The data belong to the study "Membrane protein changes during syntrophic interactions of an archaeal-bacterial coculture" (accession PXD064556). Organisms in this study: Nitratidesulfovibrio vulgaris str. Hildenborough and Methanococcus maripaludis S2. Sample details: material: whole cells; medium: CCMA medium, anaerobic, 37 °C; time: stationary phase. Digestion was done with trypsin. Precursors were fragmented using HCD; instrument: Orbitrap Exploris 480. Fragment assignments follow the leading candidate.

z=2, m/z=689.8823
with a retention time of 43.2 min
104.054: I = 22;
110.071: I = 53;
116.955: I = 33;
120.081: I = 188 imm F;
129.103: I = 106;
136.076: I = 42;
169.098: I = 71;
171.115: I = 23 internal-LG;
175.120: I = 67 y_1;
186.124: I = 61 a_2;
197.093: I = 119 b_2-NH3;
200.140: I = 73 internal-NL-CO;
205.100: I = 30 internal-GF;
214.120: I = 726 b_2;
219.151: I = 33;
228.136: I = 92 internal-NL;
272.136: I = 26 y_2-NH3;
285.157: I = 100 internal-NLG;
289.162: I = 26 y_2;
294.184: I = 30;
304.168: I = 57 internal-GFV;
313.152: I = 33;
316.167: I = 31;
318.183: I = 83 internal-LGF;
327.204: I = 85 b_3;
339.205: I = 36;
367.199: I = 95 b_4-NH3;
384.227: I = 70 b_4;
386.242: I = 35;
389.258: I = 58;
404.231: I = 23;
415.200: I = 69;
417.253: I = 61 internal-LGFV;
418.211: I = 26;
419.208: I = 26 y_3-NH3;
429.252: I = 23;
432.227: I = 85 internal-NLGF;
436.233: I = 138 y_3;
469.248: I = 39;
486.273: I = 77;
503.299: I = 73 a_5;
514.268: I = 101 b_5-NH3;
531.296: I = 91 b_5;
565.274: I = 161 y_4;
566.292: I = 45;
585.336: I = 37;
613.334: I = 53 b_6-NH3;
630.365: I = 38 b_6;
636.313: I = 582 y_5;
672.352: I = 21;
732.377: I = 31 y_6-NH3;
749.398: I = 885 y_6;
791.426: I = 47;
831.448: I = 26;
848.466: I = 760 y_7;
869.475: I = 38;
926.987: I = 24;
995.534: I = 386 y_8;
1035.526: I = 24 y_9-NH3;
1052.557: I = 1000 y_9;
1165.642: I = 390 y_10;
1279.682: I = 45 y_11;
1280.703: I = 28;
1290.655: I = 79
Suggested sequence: VNLGFVIAEFNR
Certainty: high, 99%
Competing matches: nothing close
Mods: none
Calculated mass: 1377.7405 Da
Precursor error: +6.9 ppm
Bond coverage: 11 of 11
Protein: 6,7-dimethyl-8-ribityllumazine synthase (ribH, P61730)
Measured neutral mass: 1377.750 Da
Residues whose order the peaks leave open: none